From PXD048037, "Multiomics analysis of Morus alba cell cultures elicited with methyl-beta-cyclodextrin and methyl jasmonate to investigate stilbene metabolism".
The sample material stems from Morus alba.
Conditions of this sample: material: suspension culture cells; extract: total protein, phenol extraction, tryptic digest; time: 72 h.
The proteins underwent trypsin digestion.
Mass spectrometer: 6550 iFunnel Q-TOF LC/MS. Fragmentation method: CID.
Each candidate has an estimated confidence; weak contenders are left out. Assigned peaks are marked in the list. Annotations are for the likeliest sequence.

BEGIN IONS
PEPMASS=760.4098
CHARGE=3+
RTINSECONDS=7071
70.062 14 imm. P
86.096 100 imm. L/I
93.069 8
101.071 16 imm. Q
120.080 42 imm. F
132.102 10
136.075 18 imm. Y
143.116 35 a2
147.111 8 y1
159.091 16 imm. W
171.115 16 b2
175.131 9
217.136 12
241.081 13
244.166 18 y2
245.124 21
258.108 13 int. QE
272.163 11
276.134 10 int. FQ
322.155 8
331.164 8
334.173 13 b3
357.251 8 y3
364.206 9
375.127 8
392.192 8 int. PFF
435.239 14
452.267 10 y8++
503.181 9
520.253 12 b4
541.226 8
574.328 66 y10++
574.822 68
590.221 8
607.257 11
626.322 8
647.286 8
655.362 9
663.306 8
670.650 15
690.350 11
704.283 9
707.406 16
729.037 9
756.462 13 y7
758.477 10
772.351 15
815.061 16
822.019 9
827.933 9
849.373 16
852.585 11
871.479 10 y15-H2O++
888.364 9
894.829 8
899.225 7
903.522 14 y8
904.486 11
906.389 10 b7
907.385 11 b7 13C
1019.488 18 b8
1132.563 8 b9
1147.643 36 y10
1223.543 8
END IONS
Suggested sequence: GIYWQEELIPFFQAVTLPK
Certainty: very high
Modifications: none; Chemical formula: C112H163N23O28; Precursor mass error: +1.7 ppm; Bonds covered: 11 of 18; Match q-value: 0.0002; Source protein: UDP-arabinopyranose mutase (L484_007366, W9QXM6); Precursor neutral mass: 2278.208 Da; Order taken from the database: G1-I2, Q5-E7, P10-F11, Q13-T16